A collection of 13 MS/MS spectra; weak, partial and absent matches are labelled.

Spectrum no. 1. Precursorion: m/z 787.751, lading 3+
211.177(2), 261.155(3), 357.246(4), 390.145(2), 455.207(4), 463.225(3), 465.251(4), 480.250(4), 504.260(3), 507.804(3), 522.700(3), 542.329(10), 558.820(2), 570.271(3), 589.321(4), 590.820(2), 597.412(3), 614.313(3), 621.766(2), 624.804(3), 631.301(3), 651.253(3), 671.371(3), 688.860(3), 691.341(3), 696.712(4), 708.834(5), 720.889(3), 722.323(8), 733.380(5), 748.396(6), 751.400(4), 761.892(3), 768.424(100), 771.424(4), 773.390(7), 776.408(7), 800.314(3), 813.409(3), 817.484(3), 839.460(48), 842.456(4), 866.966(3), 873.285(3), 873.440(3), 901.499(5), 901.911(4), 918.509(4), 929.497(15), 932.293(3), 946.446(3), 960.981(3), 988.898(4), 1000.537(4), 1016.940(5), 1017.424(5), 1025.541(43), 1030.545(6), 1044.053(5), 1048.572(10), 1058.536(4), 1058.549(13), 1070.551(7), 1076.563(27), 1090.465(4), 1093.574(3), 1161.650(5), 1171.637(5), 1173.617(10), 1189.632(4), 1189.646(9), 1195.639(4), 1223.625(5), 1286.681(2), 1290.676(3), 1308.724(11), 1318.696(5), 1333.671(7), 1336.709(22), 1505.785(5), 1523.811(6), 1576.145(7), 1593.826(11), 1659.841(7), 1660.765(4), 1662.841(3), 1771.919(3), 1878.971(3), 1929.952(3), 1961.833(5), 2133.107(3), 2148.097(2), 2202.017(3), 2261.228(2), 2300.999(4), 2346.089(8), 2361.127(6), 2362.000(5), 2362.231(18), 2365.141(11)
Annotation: y7 = 768.424, y8 = 839.460, y9 = 1025.541, b9 = 1076.563, b11 = 1336.709, b8 = 929.497, b9-H2O = 1058.549, b13 = 1593.826, a11 = 1308.724, a9 = 1048.572, y5 = 542.329, b10 = 1189.646, a8 = 901.499, b10-H2O = 1171.637, b11-H2O = 1318.696, a10 = 1161.650, y7-NH3 = 751.400, y3 = 357.246, b8^2 = 465.251, y17-NH3^2 = 1000.537, b12^2 = 761.892, y6 = 671.371
Proposed peptide: ESKKEDLVFIFWAPENAPLK (prob. 0.90)
Bonds covered: 9 of 19

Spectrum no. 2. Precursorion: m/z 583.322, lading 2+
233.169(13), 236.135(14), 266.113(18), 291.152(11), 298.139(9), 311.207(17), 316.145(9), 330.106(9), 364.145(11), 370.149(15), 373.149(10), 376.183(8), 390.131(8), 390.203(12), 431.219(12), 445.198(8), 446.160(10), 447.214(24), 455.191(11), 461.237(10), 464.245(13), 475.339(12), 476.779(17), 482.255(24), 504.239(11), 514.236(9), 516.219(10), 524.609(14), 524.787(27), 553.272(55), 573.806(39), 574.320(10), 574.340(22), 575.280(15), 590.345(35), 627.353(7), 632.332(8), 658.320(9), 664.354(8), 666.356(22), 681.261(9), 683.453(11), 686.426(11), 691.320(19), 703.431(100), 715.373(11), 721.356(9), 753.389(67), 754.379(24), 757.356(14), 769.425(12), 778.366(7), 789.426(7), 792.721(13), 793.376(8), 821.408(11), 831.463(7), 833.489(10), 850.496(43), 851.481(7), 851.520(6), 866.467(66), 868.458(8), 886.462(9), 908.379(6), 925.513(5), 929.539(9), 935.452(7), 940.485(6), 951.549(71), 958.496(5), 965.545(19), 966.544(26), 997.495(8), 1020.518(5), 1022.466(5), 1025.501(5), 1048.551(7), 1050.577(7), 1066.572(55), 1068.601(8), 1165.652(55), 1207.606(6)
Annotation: y6 = 703.431, y8 = 951.549, y9 = 1066.572, y7 = 850.496, y5 = 590.345, y9-H2O^2 = 524.787, b6 = 691.320, internal DTF = 364.145, p-H2O^2 = 574.320, y7-NH3 = 833.489, b3 = 316.145, b3-H2O = 298.139, b4-H2O = 445.198, internal FLD = 376.183, b7 = 778.366, y9-H2O = 1048.551
Proposed peptide: VDTFLDSLKK (prob. 0.99)
Bonds covered: 7 of 9

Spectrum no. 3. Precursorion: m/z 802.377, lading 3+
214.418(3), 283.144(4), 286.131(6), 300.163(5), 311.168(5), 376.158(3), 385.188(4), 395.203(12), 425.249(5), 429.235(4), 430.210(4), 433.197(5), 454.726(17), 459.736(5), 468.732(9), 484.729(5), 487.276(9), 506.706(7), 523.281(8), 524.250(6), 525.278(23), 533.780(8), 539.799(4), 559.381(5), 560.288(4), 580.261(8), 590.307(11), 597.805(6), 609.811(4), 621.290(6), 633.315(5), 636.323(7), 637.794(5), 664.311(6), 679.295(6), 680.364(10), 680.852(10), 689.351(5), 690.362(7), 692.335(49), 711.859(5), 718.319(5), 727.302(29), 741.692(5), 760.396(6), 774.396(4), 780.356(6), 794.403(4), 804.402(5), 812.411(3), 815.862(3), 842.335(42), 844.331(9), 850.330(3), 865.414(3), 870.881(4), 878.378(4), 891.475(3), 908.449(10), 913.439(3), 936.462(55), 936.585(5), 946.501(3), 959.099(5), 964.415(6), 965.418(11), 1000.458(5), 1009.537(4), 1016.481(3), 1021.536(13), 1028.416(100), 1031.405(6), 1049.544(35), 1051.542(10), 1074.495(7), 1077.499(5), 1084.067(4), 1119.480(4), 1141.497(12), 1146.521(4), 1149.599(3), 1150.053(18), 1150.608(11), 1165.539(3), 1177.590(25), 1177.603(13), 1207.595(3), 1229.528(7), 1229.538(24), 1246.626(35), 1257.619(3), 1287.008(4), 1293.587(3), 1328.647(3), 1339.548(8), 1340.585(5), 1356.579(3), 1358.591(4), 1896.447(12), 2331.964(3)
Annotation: y7 = 1028.416, b9 = 936.462, b7 = 692.335, y6 = 842.335, b12-H2O = 1246.626, b10 = 1049.544, y5 = 727.302, b10^2 = 525.278, b11 = 1177.603, b8^2 = 395.203, y8 = 1141.497, b13-H2O^2 = 680.364, b13-NH3^2 = 680.852, b9^2 = 468.732, y4 = 580.261, y10-NH3 = 1339.548, b6 = 621.290, y7-CH4SO = 964.415, b13^2 = 689.351, y8-CH4SO = 1077.499, y3 = 433.197, b9-H2O^2 = 459.736, y19-H2O^2 = 1165.539, a11 = 1149.599, y10 = 1356.579, b16^2 = 913.439
Proposed peptide: GPTHLDAPFLQSLWDM[Oxidation]FEER (prob. 0.99)
Bonds covered: 12 of 19

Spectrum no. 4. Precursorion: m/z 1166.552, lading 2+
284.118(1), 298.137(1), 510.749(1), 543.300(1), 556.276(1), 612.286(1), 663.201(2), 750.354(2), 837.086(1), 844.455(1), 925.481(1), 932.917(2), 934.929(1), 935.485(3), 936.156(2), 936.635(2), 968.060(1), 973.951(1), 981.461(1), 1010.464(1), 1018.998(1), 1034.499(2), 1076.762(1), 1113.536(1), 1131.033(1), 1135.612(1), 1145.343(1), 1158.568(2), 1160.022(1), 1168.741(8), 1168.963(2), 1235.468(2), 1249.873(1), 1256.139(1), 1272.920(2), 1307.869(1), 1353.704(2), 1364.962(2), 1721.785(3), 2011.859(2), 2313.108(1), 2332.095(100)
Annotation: y17^2 = 932.917, y6 = 750.354, b11 = 1034.499, b3 = 298.137, b7 = 612.286, y21^2 = 1131.033
Proposed peptide: APEGISGPPDIQASDFSC[Carbamidomethyl]QVTR (prob. 0.60) or something unlisted (prob. 0.40)

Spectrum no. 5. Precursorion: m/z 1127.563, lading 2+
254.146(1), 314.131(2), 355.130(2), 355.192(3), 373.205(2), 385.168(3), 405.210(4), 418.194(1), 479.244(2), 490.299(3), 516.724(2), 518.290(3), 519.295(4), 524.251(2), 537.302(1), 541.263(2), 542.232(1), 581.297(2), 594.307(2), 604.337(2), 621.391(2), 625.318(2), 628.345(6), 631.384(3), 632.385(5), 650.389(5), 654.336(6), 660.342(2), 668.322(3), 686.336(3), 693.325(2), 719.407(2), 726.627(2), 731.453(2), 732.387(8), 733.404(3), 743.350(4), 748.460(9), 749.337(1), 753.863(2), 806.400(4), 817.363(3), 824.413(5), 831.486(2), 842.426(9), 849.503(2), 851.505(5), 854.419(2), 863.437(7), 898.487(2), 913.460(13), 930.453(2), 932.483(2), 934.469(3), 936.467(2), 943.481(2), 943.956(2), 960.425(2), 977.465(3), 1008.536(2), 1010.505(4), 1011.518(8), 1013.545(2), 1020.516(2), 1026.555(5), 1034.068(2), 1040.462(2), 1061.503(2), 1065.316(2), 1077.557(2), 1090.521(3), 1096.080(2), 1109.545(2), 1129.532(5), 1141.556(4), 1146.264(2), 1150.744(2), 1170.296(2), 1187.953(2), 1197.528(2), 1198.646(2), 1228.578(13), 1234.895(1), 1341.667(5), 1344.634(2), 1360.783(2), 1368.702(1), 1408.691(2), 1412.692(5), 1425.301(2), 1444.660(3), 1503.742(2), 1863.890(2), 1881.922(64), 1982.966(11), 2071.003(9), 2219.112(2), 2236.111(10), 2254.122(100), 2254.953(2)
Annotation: p = 2254.122, y17 = 1881.922, b10 = 913.460, y10 = 1228.578, y18 = 1982.966, b9 = 842.426, y6 = 732.387, y7 = 863.437, b11 = 1026.555, y11 = 1341.667, b9-H2O = 824.413, y12 = 1412.692, y9 = 1141.556, b8 = 743.350, y8 = 1010.505, b7-H2O = 668.322, b4-H2O = 355.192, b7 = 686.336, y4 = 490.299, b4 = 373.205, internal PES = 314.131, b6-H2O = 581.297, internal PESGVA = 541.263, b11-H2O = 1008.536, y17-H2O = 1863.890, y5 = 604.337, b3-H2O = 254.146
Proposed peptide: ALSTPESGVALSMFMQNTLTR (prob. 0.99)
Bonds covered: 13 of 20

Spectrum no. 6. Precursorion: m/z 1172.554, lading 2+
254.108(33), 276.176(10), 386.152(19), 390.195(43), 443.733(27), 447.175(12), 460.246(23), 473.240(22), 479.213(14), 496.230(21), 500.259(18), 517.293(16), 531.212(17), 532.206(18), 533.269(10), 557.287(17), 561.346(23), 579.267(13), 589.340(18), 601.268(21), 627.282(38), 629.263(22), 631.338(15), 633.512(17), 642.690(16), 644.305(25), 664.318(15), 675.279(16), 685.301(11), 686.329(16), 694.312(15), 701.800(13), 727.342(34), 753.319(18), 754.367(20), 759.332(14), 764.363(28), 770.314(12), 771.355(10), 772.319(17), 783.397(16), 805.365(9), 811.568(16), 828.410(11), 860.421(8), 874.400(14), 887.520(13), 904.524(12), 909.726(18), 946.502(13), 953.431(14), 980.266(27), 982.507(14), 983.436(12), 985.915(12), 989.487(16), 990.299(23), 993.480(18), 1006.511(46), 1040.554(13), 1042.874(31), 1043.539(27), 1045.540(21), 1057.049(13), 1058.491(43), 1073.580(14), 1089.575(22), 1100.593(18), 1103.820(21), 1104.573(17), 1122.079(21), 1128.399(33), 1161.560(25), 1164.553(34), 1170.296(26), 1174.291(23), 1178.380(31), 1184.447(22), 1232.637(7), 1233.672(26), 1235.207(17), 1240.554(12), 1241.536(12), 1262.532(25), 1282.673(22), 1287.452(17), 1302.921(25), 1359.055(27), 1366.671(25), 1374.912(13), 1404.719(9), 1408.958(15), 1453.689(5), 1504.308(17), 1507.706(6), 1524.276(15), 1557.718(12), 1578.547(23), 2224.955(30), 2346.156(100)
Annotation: y3 = 390.195, y19^2 = 1058.491, b6-NH3 = 627.282, b6 = 644.305, b10 = 1104.573, b8-H2O = 874.400, y9 = 983.436, y6 = 770.314, b11 = 1232.637
Proposed peptide: DIMGNIFTLVQEGGVC[Carbamidomethyl]GYNEK (prob. 0.90)
Bonds covered: 7 of 20

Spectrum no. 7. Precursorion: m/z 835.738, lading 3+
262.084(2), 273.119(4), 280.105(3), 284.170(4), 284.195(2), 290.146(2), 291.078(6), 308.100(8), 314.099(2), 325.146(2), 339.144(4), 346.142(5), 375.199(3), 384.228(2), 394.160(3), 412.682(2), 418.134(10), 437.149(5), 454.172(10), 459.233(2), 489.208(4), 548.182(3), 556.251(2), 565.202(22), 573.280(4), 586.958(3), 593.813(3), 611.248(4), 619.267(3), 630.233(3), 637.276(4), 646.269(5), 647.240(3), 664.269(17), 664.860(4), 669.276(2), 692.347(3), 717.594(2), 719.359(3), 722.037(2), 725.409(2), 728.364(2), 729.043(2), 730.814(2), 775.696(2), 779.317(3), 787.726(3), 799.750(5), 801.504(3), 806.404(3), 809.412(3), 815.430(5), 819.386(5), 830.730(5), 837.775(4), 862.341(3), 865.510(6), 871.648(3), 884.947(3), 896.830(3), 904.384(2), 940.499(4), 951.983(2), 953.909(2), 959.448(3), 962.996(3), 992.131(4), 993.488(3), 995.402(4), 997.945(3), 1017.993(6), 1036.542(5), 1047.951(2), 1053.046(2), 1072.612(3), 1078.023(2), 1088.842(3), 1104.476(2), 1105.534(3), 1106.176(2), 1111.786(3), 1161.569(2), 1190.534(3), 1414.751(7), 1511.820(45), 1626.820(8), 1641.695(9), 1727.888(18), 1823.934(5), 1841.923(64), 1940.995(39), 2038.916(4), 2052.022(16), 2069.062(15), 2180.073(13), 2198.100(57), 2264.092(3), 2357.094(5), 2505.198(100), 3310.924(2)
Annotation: p = 2505.198, y17 = 1841.923, y20 = 2198.100, y14 = 1511.820, y18 = 1940.995, b4 = 565.202, y16 = 1727.888, b5 = 664.269, y19-NH3 = 2052.022, y19 = 2069.062, y20-H2O = 2180.073, b15 = 1641.695, y15 = 1626.820, b2 = 308.100, y13 = 1414.751, b3 = 437.149, y17-H2O = 1823.934, b5-H2O = 646.269, y2 = 284.170, b4-NH3 = 548.182, b7-NH3 = 862.341, b5-NH3 = 647.240, y9 = 1072.612, y6^2 = 384.228, b17-H2O^2 = 953.909
Proposed peptide: FC[Carbamidomethyl]EQVNTDPSGPTHAPWLLAHK (prob. 0.99)
Bonds covered: 12 of 21

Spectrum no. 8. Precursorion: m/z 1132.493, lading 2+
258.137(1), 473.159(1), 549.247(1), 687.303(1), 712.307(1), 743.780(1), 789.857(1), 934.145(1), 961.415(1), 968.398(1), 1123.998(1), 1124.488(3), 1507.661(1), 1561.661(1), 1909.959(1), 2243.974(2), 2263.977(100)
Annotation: p = 2263.977, y13 = 1507.661, y5 = 549.247, p-NH3^2 = 1123.998, y6 = 712.307, y14-NH3 = 1561.661, y14^2 = 789.857
Proposed peptide: DDVIENAPTTHTEEYSGEEK (prob. 0.60) or something unlisted (prob. 0.40)

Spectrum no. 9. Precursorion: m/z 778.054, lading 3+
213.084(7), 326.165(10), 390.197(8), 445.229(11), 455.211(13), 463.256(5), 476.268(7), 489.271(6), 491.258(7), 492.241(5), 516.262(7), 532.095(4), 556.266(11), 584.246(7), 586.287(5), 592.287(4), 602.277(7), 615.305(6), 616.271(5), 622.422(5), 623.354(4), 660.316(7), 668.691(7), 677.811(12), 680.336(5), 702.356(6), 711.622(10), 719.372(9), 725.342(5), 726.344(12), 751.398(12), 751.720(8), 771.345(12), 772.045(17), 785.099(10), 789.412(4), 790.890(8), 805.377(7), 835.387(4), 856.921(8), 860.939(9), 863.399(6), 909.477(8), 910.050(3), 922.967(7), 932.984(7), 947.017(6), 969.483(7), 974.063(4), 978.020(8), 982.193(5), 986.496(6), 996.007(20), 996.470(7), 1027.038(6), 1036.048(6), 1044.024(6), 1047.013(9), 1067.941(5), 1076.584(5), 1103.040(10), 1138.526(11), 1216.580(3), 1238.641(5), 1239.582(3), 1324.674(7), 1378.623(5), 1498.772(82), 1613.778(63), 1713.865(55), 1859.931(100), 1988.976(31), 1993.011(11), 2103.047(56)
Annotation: y15 = 1859.931, y12 = 1498.772, y13 = 1613.778, y16 = 1988.976, p-H2O^3 = 772.045, b4-H2O = 455.211, b3-H2O = 326.165, b6 = 719.372, y14^2 = 856.921, y4 = 476.268, b5-H2O = 602.277, b2-H2O = 213.084, y16-NH3^2 = 986.496, internal LEFV = 489.271, y8-H2O^2 = 492.241, b10-H2O = 1216.580
Proposed peptide: ETLEFVDPFRPYQSFDTLK (prob. 0.85) or something unlisted (prob. 0.15)
Bonds covered: 6 of 18

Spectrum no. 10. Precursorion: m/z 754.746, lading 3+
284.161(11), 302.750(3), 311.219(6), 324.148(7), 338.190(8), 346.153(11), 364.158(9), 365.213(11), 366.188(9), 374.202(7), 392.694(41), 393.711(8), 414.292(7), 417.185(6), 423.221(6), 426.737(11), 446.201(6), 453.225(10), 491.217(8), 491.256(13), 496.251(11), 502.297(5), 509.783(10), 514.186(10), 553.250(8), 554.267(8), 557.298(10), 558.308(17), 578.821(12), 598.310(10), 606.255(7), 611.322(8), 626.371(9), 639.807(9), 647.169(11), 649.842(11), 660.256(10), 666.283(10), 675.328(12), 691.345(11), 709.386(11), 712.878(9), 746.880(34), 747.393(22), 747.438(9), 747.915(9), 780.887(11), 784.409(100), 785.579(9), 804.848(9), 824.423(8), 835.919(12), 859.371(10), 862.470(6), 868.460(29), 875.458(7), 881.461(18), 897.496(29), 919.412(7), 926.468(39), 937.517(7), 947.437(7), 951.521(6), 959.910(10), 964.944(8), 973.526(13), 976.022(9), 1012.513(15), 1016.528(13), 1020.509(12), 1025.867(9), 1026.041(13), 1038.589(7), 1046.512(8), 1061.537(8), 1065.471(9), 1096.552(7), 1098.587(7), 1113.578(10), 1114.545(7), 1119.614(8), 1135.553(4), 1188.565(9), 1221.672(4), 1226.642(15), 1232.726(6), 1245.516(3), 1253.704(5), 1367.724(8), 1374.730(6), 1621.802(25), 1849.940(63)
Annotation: y6 = 784.409, y16 = 1849.940, y7 = 897.496, y4 = 558.308, y8 = 1012.513, y10 = 1226.642, y18-H2O^2 = 1016.528, y17-NH3^2 = 973.526, y9 = 1113.578, y9^2 = 557.298, b10-H2O^2 = 509.783, internal PEH = 364.158, y9-NH3 = 1096.552
Proposed peptide: LVSLTLSHNAITDLPEHVFR (prob. 0.90)
Bonds covered: 7 of 19

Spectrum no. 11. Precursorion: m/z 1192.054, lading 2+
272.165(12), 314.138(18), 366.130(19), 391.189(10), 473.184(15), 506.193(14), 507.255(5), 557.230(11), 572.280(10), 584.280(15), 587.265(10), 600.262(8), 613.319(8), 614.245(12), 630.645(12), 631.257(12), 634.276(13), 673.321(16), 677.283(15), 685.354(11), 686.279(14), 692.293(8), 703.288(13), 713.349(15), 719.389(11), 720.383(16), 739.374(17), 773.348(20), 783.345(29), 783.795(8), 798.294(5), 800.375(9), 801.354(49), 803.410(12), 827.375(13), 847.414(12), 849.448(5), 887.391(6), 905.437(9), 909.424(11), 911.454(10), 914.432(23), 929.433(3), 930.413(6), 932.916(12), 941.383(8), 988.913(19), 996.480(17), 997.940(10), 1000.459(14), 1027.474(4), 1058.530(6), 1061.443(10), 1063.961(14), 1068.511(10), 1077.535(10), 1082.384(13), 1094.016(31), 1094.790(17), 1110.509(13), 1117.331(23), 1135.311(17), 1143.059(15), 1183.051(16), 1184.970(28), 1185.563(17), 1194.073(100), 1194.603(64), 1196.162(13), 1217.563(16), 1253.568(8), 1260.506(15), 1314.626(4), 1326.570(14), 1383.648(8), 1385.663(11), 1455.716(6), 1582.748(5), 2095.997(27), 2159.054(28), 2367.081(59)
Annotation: b8 = 801.354, b8-H2O = 783.345, y20 = 2095.997, y8 = 914.432, p-H2O^2 = 1183.051, b10 = 1000.459, b6 = 631.257, y6 = 685.354, y5 = 572.280, y13 = 1383.648, y15 = 1582.748, b9 = 929.433
Proposed peptide: GTELDDGIQADSGPINDIDANPR (prob. 0.90)
Bonds covered: 8 of 22

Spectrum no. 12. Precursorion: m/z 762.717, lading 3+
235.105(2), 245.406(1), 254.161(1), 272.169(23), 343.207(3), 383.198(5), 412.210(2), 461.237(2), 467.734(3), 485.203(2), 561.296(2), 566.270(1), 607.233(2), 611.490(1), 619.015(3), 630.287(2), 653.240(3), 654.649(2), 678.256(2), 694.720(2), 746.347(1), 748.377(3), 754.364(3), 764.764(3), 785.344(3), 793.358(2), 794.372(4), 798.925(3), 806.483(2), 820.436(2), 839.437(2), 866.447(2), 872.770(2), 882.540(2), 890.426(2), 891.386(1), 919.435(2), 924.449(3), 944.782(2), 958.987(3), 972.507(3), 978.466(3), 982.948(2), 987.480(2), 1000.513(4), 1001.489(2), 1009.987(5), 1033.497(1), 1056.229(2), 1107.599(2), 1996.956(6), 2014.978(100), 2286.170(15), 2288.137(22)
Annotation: b16 = 2014.978, y2 = 272.169, b16-H2O = 1996.956, y5-NH3 = 630.287, b7 = 866.447, b13^2 = 820.436, b9 = 1107.599, y2-H2O = 254.161
Proposed peptide: RGQTFYIQIDFNRPYDPR (prob. 0.60) or something unlisted (prob. 0.40)

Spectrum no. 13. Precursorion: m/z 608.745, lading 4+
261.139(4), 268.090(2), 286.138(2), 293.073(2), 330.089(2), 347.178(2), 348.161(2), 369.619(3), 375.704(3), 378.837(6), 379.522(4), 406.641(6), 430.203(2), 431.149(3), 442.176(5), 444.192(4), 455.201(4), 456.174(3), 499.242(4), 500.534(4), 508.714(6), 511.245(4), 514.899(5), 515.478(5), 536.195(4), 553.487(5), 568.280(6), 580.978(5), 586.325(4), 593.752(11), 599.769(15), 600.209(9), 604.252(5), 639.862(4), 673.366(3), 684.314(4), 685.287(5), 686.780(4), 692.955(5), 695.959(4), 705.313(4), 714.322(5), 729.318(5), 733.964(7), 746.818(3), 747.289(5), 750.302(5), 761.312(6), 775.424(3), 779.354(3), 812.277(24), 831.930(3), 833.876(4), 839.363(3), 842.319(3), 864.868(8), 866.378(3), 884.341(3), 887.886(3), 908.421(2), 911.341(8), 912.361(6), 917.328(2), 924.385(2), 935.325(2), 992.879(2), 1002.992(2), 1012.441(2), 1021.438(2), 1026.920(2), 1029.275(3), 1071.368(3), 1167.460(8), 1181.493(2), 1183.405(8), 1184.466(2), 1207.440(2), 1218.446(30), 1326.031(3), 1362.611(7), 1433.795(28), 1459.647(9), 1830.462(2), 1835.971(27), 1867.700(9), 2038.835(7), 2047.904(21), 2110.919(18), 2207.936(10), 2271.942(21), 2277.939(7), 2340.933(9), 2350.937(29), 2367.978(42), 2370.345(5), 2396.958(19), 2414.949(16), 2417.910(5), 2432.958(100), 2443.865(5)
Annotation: b6 = 812.277, y17 = 2271.942, y16-CH4SO = 2047.904, y9^2 = 599.769, y17-CH4SO = 2207.936, b14 = 1867.700, b7 = 911.341, y11^2 = 761.312, b6^2 = 406.641, y11-CH4SO^2 = 729.318, p-H2O^4 = 604.252, b8^2 = 536.195, b11^3 = 500.534, b5-NH3^2 = 369.619, b8 = 1071.368, y13^2 = 839.363, b7^2 = 456.174, y14-H2O^2 = 887.886, y9-NH3 = 1181.493, a2 = 293.073
Proposed peptide: C[Carbamidomethyl]C[Carbamidomethyl]YRDGVC[Carbamidomethyl]YHQRPDENM[Oxidation]R (prob. 0.90)
Bonds covered: 8 of 17

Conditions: This sample is of Mus musculus origin. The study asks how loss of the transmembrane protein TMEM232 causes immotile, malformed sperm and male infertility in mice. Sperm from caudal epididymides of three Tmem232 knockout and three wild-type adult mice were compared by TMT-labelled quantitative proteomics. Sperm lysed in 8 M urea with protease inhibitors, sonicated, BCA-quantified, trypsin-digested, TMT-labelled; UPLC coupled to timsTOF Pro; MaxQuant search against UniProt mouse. The sample was digested using trypsin. Instrument | timsTOF Pro. These are deconvoluted peaks, so an ion of higher charge, the precursor included, can appear at its 1+ m/z.